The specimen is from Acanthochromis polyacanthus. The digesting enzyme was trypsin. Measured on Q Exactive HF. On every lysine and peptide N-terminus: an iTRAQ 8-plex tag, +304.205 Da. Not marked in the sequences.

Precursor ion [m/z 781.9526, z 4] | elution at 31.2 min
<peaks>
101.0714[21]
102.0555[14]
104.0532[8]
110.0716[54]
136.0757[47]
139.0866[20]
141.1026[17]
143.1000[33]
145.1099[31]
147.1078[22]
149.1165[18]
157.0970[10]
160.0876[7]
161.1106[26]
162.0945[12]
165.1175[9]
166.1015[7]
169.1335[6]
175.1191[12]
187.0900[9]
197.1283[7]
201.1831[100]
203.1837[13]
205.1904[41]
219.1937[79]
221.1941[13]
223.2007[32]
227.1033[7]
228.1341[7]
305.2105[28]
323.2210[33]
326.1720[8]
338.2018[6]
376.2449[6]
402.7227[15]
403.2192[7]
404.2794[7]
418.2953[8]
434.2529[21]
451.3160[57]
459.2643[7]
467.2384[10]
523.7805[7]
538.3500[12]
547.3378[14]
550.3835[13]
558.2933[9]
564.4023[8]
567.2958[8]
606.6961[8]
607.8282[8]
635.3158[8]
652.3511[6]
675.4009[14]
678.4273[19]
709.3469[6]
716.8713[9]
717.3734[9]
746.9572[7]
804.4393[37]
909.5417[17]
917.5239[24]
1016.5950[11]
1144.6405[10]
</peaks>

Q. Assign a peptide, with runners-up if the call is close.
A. ELQELVQYPVEHPDKFLK (prob. 99%)

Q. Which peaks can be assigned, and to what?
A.
| m/z | ion |
|---|---|
| 101.0714 | immonium Q |
| 102.0555 | immonium E |
| 110.0716 | immonium H |
| 136.0757 | immonium Y |
| 305.2105 | intact tag |
| 326.1720 | int. PVE |
| 434.2529 | b1 |
| 451.3160 | y1 |
| 547.3378 | b2 |
| 564.4023 | y2 |
| 606.6961 | y10³⁺ |
| 675.4009 | b3 |
| 678.4273 | y6²⁺ |
| 746.9572 | y7²⁺ |
| 804.4393 | b4 |
| 909.5417 | y10²⁺ |
| 917.5239 | b5 |
| 1016.5950 | b6 |
| 1144.6405 | b7 |

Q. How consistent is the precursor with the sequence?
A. Referenced to the computed m/z of 781.9507, the error is +2.4 ppm.

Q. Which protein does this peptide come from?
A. Transitional endoplasmic reticulum ATPase (A0A3Q1EVW8), residues 488 to 505.

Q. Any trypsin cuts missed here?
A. The chain stayed uncut after K15, which makes 1.